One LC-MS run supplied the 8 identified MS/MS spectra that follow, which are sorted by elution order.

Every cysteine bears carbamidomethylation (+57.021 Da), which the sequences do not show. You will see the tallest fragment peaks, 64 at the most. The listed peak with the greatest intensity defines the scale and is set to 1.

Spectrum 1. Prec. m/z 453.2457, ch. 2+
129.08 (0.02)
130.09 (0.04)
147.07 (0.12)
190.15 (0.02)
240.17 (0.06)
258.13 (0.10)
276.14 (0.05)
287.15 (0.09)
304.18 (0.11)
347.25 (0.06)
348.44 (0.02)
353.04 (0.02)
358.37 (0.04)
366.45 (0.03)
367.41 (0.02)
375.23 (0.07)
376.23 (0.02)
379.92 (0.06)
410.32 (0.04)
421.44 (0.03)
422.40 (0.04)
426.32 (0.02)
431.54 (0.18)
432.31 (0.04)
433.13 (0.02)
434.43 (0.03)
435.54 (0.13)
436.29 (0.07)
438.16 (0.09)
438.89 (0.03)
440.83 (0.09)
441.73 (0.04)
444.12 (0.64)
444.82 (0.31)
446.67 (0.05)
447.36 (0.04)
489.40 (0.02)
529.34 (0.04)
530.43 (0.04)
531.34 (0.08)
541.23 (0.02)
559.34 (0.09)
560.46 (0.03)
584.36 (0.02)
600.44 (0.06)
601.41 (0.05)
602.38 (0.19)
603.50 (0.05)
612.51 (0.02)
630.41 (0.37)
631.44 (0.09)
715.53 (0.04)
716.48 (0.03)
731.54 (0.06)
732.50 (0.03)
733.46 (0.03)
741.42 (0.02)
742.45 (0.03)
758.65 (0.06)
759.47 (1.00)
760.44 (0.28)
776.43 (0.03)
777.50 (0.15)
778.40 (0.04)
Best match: FRAPSAEK (99%)
Chemical formula: C40H64N12O12
Monoisotopic mass: 904.4767 Da
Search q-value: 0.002
Ion assignments:
759.47: b7
444.12: parent-H2O^2+
630.41: b6
760.44: b7 iso1
602.38: y6
147.07: y1
304.18: b2
258.13: y2-H2O
287.15: b2-NH3
631.44: b6 iso1
559.34: b5
531.34: y5
375.23: b3
603.50: y6 iso1
130.09: y1-NH3
742.45: b7-NH3
560.46: b5 iso1
584.36: y6-H2O
376.23: b3 iso1
129.08: y1-H2O

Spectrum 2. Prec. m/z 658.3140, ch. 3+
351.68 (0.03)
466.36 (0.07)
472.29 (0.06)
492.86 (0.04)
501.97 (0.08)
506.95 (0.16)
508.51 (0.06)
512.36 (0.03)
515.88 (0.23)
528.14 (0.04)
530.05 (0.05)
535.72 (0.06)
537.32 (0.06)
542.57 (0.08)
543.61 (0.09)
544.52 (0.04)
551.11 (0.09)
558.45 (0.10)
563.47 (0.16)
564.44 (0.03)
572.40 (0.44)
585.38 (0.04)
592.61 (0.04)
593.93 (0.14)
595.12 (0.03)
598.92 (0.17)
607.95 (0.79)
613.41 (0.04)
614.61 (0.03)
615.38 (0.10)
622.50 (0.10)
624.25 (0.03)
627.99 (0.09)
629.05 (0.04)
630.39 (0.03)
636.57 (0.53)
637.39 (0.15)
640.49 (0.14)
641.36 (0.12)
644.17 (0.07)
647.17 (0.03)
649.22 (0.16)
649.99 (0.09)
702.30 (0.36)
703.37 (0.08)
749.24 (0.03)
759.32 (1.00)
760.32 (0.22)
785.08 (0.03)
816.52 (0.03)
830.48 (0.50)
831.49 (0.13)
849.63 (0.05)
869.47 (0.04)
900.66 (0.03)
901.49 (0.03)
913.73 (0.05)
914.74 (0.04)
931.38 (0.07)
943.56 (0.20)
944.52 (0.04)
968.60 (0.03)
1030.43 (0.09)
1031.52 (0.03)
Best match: EERMAAQDVLAGPEAEEK (99%)
Chemical formula: C81H133N23O32S
Monoisotopic mass: 1971.9208 Da
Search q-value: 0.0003
Ion assignments:
759.32: y7
607.95: b11^2+
636.57: b12^2+
830.48: y8
572.40: b10^2+
702.30: y6
515.88: b9^2+
760.32: y7 iso1
943.56: y9
598.92: b11-H2O^2+
506.95: b9-H2O^2+
563.47: b10-H2O^2+
831.49: y8 iso1
615.38: y17^3+
1030.43: b9
703.37: y6 iso1
931.38: b8
472.29: y9^2+
944.52: y9 iso1
1031.52: b9 iso1
351.68: y6^2+

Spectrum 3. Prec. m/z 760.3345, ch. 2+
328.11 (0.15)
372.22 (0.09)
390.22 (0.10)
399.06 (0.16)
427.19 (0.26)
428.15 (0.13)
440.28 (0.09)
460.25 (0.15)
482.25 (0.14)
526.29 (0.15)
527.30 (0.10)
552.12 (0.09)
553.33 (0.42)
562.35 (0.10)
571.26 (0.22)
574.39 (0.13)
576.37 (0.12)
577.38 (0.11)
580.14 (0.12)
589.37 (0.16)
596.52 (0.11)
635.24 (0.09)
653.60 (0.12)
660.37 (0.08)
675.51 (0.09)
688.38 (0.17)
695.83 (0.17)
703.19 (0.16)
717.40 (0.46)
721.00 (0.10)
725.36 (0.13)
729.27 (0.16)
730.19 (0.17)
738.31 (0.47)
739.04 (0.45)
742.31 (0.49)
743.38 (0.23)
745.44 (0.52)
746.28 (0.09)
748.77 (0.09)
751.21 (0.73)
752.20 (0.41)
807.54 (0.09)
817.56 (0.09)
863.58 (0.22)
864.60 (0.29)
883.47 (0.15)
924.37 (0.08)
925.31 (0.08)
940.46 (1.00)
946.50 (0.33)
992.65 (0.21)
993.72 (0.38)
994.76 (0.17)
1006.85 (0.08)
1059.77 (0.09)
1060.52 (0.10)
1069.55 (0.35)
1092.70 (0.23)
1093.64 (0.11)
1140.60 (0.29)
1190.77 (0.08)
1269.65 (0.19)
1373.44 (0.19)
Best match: SYEAEGMYEEALK (99%)
Chemical formula: C66H98N14O25S
Monoisotopic mass: 1518.6548 Da
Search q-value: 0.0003
Ion assignments:
940.46: y8
751.21: parent-H2O^2+
1069.55: y9
1140.60: y10
571.26: y5-H2O or y10^2+
1269.65: y11
589.37: y5
460.25: y4
883.47: y7
580.14: b5
562.35: b5-H2O
1060.52: b9

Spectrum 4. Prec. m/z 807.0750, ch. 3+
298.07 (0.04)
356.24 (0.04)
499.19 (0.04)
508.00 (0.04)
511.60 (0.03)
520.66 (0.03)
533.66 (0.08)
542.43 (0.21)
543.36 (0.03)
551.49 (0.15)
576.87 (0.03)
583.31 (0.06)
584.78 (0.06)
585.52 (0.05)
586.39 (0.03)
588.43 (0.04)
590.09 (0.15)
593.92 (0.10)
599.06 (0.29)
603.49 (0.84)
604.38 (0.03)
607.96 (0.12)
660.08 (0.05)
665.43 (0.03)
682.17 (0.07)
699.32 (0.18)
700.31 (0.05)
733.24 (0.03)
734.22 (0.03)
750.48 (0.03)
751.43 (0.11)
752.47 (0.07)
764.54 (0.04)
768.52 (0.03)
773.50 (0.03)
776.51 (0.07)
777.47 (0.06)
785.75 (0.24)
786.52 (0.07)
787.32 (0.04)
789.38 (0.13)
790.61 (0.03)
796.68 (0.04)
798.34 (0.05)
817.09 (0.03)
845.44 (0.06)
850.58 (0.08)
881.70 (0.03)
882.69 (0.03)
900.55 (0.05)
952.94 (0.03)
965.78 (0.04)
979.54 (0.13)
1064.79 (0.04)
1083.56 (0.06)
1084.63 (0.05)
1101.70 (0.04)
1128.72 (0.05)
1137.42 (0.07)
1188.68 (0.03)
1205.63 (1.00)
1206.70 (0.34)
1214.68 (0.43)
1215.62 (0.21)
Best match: SAREAALSNNSIPEEVYDNLVK (99%)
Chemical formula: C103H167N29O38
Monoisotopic mass: 2418.2027 Da
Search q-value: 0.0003
Ion assignments:
1205.63: y10
603.49: y10^2+
1214.68: b12
1206.70: y10 iso1
599.06: b12-H2O^2+
785.75: b15^2+
542.43: b11-H2O^2+
1215.62: b12 iso1
699.32: b7
551.49: b11^2+
979.54: y8
607.96: b12^2+
751.43: y6
850.58: y7
1083.56: b11-H2O
900.55: b9
700.31: b7 iso1
1084.63: b11-H2O iso1
660.08: y11^2+
588.43: y5
1101.70: b11
768.52: b8-H2O
952.94: y17^2+

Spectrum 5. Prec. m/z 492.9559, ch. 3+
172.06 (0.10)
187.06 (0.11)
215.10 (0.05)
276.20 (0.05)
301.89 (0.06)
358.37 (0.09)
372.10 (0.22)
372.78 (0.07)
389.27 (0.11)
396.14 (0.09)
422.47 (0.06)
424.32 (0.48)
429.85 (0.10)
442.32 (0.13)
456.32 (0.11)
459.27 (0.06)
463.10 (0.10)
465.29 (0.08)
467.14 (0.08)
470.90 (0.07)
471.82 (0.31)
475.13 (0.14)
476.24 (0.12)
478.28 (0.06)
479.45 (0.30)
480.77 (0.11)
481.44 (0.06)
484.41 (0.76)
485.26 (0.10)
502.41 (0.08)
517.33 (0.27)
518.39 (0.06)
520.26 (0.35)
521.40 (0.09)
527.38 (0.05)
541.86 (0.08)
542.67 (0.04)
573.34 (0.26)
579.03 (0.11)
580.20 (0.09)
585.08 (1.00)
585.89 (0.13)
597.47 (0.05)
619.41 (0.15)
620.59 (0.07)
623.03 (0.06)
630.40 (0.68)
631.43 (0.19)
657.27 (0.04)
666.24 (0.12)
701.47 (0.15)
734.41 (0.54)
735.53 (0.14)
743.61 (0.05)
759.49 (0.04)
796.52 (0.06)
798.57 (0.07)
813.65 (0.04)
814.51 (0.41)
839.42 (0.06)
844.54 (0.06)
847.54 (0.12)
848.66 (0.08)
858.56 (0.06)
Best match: NRFVIIDVPYIK (99%)
Chemical formula: C71H113N17O17
Monoisotopic mass: 1475.8500 Da
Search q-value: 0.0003
Ion assignments:
630.40: b5
734.41: y6
424.32: y7^2+
520.26: y4
471.82: y8-H2O^2+
479.45: b8^2+
517.33: b4
631.43: b5 iso1
619.41: y5
735.53: y6 iso1
847.54: y7
666.24: b11^2+
480.77: y8^2+
429.85: b7^2+
521.40: y4 iso1
848.66: y7 iso1
502.41: y4-H2O
620.59: y5 iso1
858.56: b7
518.39: b4 iso1
743.61: b6

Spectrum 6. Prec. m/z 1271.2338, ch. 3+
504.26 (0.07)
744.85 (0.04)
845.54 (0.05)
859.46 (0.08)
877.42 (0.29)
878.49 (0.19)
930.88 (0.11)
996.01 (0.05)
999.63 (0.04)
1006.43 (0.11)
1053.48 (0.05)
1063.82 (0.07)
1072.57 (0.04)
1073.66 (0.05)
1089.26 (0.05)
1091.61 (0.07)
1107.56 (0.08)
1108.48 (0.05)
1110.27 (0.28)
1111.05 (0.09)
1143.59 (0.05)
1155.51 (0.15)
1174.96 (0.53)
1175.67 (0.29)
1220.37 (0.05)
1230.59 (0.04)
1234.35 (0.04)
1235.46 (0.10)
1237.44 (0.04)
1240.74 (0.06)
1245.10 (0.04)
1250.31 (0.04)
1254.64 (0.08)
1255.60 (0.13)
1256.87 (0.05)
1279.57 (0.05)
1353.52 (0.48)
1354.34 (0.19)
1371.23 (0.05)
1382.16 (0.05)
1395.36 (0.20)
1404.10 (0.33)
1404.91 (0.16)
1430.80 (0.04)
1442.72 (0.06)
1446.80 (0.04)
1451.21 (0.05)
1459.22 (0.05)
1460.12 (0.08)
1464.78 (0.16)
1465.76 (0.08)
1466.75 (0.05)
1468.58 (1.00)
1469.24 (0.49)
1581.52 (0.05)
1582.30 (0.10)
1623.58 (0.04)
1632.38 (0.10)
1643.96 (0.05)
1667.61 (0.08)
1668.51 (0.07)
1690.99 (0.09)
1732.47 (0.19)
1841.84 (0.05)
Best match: SETDARELGIYPRELEEDDEPLFTEPETAESDE (90%)
Chemical formula: C161H243N39O68
Monoisotopic mass: 3810.6756 Da
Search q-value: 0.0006
Ion assignments:
1468.58: b25^2+
1174.96: b20^2+
1353.52: b23^2+
1404.10: b24^2+
877.42: y8
1110.27: b19^2+
878.49: y8 iso1
1464.78: y13
1006.43: y9
930.88: b16^2+
1235.46: b11
1667.61: b29^2+
1107.56: y10
859.46: y8-H2O
1254.64: y11
1465.76: y13 iso1
504.26: b5
1240.74: y21^2+
1459.22: b25-H2O^2+
1108.48: y10 iso1
1581.52: b27^2+
1279.57: b22^2+
1072.57: b10
744.85: b13^2+

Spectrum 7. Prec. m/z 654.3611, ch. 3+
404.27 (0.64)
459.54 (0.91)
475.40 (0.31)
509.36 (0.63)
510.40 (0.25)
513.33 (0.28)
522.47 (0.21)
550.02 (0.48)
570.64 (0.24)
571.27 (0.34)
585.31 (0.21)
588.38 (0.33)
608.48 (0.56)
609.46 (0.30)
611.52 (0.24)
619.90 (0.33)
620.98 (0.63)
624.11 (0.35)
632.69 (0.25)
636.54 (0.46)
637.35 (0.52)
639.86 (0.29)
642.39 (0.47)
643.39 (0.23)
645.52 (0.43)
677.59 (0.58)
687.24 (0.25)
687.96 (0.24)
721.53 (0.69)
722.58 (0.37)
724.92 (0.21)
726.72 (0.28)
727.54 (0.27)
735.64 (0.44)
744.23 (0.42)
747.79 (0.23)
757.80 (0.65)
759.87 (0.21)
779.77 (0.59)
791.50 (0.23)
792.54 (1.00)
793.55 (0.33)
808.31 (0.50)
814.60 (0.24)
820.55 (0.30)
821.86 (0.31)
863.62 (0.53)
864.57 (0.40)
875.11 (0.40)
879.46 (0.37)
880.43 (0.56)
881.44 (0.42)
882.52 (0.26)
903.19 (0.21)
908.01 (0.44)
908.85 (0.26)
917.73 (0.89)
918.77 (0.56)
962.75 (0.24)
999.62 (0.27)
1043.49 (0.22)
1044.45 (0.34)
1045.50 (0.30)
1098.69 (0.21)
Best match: LVNSVGAGDSVVAGFLAGISK (99%)
Chemical formula: C87H145N23O28
Monoisotopic mass: 1960.0629 Da
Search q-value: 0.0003
Ion assignments:
792.54: y8
404.27: y4
779.77: b17^2+
863.62: y9
808.31: b18^2+
550.02: b12^2+
735.64: y7
908.01: b20^2+
744.23: b16^2+
875.11: y19^2+
588.38: y6
793.55: y8 iso1
475.40: y5
513.33: b5
999.62: b11
632.69: y13^2+
962.75: y10
522.47: y11-H2O^2+
585.31: b13^2+
1098.69: b12
724.92: y16^2+

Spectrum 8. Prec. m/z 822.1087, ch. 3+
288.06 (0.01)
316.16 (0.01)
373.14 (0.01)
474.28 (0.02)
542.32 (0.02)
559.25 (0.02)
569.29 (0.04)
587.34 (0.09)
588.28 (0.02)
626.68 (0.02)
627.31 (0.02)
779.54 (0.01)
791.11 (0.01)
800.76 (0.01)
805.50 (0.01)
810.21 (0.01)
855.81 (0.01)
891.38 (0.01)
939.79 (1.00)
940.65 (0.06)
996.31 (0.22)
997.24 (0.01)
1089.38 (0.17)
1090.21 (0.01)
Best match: TGEWLPAETLDVIREYFIAIK (90%)
Chemical formula: C116H178N26O33
Monoisotopic mass: 2463.3050 Da
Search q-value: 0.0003
Ion assignments:
939.79: y16^2+
996.31: y17^2+
1089.38: y18^2+
587.34: b5
569.29: b5-H2O
588.28: b5 iso1

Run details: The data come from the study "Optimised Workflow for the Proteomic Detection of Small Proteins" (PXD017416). Sample organism: Bacillus subtilis subsp. subtilis str. 168. Sample conditions: strain: 168 trp+; material: cells; extract: Lys-C digest; method: LTQ Orbitrap Elite, CID. For these spectra the fragmentation method was CID. Low-resolution MS/MS; allow 0.5 m/z on fragment masses.